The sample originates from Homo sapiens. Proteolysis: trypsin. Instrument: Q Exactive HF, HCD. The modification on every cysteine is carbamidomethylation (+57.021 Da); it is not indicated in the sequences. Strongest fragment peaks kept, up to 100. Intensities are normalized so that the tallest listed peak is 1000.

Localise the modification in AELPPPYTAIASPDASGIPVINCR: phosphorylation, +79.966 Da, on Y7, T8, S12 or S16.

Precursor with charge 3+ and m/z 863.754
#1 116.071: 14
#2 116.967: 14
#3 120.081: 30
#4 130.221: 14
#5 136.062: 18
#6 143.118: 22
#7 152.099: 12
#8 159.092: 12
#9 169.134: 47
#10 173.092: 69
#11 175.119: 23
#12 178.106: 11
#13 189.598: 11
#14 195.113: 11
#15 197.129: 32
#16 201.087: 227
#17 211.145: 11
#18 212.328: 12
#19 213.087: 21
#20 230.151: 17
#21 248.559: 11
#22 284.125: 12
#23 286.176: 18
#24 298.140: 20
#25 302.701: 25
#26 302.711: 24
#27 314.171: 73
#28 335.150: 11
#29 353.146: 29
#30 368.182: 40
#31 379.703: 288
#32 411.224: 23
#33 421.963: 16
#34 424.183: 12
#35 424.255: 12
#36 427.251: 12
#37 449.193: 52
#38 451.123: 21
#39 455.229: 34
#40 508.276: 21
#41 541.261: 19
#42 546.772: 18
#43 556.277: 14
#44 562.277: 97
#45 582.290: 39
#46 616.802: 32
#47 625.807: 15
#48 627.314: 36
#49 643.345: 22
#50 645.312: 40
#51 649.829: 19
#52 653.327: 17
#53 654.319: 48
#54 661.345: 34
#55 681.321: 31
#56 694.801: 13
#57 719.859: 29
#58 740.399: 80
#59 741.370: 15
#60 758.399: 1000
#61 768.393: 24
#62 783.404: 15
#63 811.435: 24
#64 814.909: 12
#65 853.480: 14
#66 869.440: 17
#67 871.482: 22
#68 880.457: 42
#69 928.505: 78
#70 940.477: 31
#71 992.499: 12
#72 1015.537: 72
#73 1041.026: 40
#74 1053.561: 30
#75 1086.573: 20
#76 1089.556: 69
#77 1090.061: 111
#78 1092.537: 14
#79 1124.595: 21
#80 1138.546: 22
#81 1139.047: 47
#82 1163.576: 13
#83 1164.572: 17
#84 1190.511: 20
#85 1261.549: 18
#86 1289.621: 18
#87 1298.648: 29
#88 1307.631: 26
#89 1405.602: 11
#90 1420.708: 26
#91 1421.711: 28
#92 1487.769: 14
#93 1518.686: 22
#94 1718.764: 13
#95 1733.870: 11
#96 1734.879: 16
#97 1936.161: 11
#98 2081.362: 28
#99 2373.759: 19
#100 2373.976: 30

Putting the modification on S12 matches b9 at 940.477, b10 at 1053.561 and b11 at 1124.595; putting it on T8 does not. Take y9 at 1015.537, y10 at 1086.573 and y12 at 1298.648: this evidence fits S12 and not S16. The fragment evidence, b7 at 768.393, b9 at 940.477 and b10 at 1053.561, agrees with S12 but not with Y7. Result: site S12, AELPPPYTAIAS[Phospho]PDASGIPVINCR.

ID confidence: 0.99
Interpreted peaks:
m/z 169.134: int PV-28
m/z 173.092: a2
m/z 175.119: y1
m/z 195.113: int PP
m/z 197.129: int PV
m/z 201.087: b2
m/z 211.145: int LP
m/z 213.087: int PD
m/z 284.125: int PDA
m/z 286.176: a3
m/z 314.171: b3
m/z 335.150: y2
m/z 379.703: y6^2+
m/z 411.224: b4
m/z 424.255: int PVIN
m/z 449.193: y3
m/z 451.123: int AS[Phospho]PD
m/z 455.229: int PPPY
m/z 508.276: b5
m/z 541.261: int PDASGI
m/z 556.277: int PPPYT
m/z 562.277: y4
m/z 627.314: int PPPYTA
m/z 643.345: int PPYTAI
m/z 649.829: y12^2+
m/z 661.345: y5
m/z 719.859: y14-98^2+
m/z 740.399: a7
m/z 741.370: y6-17
m/z 758.399: y6
m/z 768.393: b7
m/z 869.440: b8
m/z 871.482: y7
m/z 928.505: y8
m/z 940.477: b9
m/z 992.499: y19-98^2+
m/z 1015.537: y9
m/z 1041.026: y20-98^2+
m/z 1053.561: b10
m/z 1086.573: y10
m/z 1089.556: y21-98^2+
m/z 1090.061: y21-98^2+ isotope
m/z 1124.595: b11
m/z 1138.546: y21^2+
m/z 1139.047: y21^2+ isotope
m/z 1298.648: y12
m/z 1518.686: y14-18
m/z 1718.764: b17
m/z 1733.870: b18-98
m/z 1734.879: b18-98 isotope